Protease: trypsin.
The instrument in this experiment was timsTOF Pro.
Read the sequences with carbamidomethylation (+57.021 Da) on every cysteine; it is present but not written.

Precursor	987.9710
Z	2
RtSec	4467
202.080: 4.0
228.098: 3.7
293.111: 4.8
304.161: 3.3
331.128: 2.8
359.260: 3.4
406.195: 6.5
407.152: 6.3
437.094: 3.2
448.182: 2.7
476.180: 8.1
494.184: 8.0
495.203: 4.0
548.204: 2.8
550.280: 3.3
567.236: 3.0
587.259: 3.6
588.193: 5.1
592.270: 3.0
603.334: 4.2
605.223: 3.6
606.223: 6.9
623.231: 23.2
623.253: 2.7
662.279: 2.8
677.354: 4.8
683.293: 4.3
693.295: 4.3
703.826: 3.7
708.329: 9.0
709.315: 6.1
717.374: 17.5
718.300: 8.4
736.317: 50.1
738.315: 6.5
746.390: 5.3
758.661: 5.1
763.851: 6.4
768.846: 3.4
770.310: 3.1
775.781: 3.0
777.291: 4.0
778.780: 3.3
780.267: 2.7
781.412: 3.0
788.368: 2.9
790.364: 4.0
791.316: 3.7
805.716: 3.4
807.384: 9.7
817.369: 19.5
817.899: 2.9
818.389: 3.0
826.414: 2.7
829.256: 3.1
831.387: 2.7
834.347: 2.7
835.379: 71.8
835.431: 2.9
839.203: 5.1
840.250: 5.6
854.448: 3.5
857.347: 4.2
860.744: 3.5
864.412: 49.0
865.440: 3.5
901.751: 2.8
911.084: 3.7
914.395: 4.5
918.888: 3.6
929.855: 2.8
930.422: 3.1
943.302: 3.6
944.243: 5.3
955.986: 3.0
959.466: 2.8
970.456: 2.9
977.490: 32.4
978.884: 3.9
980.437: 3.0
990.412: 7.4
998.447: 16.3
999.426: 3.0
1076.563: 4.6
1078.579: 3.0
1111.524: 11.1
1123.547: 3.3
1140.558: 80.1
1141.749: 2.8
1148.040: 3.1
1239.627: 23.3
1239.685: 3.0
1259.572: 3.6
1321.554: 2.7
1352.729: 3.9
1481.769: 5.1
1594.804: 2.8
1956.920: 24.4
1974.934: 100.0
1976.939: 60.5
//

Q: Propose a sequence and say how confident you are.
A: SGGEYELVYIM(ox)NEDVLK - high

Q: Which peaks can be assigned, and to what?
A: 1974.93 -> p | 1140.56 -> y9 | 835.38 -> b8 | 736.32 -> b7 | 864.41 -> y7 | 977.49 -> y8 | 1239.63 -> y10 | 623.23 -> b6 | 817.37 -> b8-H2O | 717.37 -> y6 | 998.45 -> b9 | 1111.52 -> b10 | 807.38 -> a8 | 718.30 -> b7-H2O | 476.18 -> b5-H2O | 494.18 -> b5 | 406.20 -> internal YEL | 1481.77 -> y12 | 293.11 -> internal EY | 1076.56 -> y9-CH4SO | 603.33 -> y5 | 202.08 -> b3 | 1352.73 -> y11 | 605.22 -> b6-H2O | 359.26 -> y3 | 1123.55 -> y9-NH3 | 980.44 -> b9-H2O | 970.46 -> a9 | 331.13 -> b4

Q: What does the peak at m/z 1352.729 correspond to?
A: mz=1352.729; ion=y11; description=the last 11 residues (LVYIMNEDVLK), charge 1+

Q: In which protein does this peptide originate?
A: Complement component C9 (A0A8C2DHD6, Cyprinus carpio), residues 426 to 442 (other genes whose proteins hold it: 7).